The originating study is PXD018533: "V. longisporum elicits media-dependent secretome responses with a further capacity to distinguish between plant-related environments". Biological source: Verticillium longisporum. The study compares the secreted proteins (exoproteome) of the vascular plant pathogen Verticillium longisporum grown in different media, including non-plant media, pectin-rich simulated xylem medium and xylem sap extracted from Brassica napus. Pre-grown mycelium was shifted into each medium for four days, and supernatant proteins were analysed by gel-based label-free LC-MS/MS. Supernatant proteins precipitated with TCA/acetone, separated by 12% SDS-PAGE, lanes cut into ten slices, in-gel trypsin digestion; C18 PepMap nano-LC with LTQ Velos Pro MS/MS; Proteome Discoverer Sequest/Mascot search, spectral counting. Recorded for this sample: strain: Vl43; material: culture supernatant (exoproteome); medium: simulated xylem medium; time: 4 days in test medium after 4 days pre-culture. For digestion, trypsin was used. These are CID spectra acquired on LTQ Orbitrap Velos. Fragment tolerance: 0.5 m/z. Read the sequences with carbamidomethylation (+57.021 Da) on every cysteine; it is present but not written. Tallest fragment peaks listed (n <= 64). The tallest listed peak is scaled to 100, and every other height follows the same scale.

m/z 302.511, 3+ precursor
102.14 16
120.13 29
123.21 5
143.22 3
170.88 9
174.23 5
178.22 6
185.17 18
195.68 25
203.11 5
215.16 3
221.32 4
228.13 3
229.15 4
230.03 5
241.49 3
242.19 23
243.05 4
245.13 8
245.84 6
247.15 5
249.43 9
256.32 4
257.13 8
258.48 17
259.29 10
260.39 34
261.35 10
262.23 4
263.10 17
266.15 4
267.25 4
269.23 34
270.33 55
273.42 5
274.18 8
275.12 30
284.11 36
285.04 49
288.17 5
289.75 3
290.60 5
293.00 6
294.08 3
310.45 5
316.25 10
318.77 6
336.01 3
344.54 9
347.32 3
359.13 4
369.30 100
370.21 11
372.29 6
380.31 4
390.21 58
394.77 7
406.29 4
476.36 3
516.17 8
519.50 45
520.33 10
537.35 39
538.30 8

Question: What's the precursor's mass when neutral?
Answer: (m/z − 1.00728) × 3 = 904.511 Da.

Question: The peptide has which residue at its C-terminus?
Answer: Lysine, K.

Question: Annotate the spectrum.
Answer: 275.12 (y3) | 390.21 (y4) | 195.68 (y4^2) | 537.35 (y5) | 269.23 (y5^2) | 270.33 (b2) | 369.30 (b3) | 185.17 (b3^2) | 516.17 (b4) | 316.25 (b5^2) | 242.19 (a2) | 120.13 (imm(F)) | 370.21 (b3 13C) | 538.30 (y5 13C)

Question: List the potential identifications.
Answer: RIVFDGAK
Assignment confidence: 99%

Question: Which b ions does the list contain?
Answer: b2, b3, b4 and b5.

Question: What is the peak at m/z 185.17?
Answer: m/z 185.17 is labelled b3^2, which refers to the first 3 residues (RIV), charge 2+.

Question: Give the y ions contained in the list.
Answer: y3, y4 and y5.

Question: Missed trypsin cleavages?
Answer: 1 skipped, after R1.